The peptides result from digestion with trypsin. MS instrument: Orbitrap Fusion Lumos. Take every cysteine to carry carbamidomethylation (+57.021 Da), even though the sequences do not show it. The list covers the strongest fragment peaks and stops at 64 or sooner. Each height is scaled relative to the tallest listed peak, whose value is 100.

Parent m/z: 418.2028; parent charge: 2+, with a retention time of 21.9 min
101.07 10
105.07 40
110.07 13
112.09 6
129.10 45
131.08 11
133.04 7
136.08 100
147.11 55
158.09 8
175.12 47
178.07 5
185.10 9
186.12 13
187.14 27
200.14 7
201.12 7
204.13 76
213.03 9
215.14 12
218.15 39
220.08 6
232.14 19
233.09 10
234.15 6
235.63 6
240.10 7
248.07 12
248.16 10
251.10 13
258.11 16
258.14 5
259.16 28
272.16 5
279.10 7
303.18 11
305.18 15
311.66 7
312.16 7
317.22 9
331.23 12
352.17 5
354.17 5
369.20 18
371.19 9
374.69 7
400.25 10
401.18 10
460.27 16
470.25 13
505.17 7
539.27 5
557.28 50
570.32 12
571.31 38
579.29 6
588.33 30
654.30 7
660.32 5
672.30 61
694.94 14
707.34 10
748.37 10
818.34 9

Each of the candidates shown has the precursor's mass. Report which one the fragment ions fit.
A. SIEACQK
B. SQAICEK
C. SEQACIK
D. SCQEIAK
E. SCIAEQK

D; SCQEIAK.

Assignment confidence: 0.99
Explained peaks:
y1	147.11
y2	218.15
y3	331.23
y4	460.27
y5	588.33
y6	748.37
y6^2	374.69
b2	248.07
b4	505.17
y1-H2O	129.10
y2-H2O	200.14
y2-NH3	201.12
y5-H2O	570.32
y5-NH3	571.31
a2	220.08
int QEI	371.19
Q immonium	101.07
C(cam) immonium	133.04
Likely co-fragmented peptide: YDSTHGR, charge 2, m/z 418.19; its peaks: y1 175.12, y2 232.14, b2 279.10, y3 369.20, y4 470.25, y5 557.28, y6 672.30